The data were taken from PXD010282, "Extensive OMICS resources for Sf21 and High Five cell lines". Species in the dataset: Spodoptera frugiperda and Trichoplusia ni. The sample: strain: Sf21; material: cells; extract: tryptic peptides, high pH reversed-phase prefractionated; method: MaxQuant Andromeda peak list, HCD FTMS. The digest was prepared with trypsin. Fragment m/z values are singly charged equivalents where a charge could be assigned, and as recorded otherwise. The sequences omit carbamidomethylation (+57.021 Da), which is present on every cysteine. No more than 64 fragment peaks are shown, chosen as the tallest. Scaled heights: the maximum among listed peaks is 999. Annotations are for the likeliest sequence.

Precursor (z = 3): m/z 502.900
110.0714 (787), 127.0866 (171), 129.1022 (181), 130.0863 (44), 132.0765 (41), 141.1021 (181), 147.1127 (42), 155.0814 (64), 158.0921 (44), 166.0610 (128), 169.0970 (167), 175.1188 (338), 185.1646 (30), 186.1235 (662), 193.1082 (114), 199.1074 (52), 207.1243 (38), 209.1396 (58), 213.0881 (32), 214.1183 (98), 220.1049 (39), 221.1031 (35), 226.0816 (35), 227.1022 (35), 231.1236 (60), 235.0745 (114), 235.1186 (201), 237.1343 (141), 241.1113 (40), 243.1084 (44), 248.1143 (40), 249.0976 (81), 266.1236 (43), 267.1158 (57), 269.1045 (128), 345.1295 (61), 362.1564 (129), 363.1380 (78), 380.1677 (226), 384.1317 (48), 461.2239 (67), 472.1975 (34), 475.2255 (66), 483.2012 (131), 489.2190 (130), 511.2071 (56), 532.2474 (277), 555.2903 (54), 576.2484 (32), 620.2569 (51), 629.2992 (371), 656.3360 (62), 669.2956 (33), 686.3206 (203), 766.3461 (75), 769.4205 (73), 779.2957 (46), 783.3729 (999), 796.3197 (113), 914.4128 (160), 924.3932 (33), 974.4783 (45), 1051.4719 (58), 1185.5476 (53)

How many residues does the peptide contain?
A total of 14 residues.

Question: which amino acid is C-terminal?
Arginine (R)

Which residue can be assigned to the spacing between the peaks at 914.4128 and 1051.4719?
The peaks are 137.0591 apart, matching histidine (H) with residue mass 137.0589.

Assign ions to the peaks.
175.1188 -> y1 +R | 475.2255 -> y4 +GNE | 532.2474 -> y5 +G | 629.2992 -> y6 +P | 686.3206 -> y7 +G | 783.3729 -> y8 +P | 914.4128 -> y9 +M | 1051.4719 -> y10 +H | 214.1183 -> b2 +NV | 158.0921 -> y1-NH3 | 669.2956 -> y7-NH3 | 766.3461 -> y8-NH3 | 576.2484 -> b5-NH3 | 186.1235 -> a2 | 127.0866 -> PG-CO internal | 155.0814 -> PG internal | 241.1113 -> HM-CO internal | 243.1084 -> NQ internal | 266.1236 -> QH internal | 269.1045 -> HM internal | 380.1677 -> NQH internal | 511.2071 -> NQHM internal | 110.0714 -> imm(H)

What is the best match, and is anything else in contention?
NVNQHMPGPGGNER (99%)

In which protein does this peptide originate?
Lariat debranching enzyme (LOC118272678, A0A9R0D9A3, Spodoptera frugiperda), residues 293 to 306 (other genes whose proteins hold it: 1).

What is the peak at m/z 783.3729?
The identity of the m/z 783.3729 peak is y8: the last 8 residues (PGPGGNER), charge 1+.

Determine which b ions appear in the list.
b2.